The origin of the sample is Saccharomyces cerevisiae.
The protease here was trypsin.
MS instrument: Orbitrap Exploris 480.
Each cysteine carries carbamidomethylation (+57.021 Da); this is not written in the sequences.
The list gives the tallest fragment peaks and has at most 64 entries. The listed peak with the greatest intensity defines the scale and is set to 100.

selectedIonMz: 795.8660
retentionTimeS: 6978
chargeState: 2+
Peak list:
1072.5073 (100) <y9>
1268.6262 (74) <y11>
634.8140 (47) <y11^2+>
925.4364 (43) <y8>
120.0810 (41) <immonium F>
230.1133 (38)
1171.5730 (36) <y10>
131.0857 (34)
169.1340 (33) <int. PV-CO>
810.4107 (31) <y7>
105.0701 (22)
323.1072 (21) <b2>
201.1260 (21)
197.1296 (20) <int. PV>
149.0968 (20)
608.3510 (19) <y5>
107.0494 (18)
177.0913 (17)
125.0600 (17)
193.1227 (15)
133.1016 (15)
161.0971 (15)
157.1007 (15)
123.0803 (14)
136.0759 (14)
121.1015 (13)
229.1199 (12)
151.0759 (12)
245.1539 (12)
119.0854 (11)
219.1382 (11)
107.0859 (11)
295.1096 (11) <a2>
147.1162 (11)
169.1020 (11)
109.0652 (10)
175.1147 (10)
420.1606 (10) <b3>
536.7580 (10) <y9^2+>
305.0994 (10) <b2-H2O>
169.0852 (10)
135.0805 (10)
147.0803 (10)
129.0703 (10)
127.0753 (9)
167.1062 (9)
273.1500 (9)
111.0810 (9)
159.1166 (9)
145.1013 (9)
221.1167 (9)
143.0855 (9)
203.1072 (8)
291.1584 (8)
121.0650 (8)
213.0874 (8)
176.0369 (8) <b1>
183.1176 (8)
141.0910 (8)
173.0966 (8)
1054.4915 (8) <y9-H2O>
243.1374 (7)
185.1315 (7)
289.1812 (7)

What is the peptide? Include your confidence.
[+27.9949]-M[+15.9949]FPVFDSDASFKR
Confidence: very likely

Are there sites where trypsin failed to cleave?
The missed-cleavage count is 1, with no cut after K12.

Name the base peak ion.
m/z 1072.5073 is due to y9, that is, the last 9 residues (FDSDASFKR), charge 1+.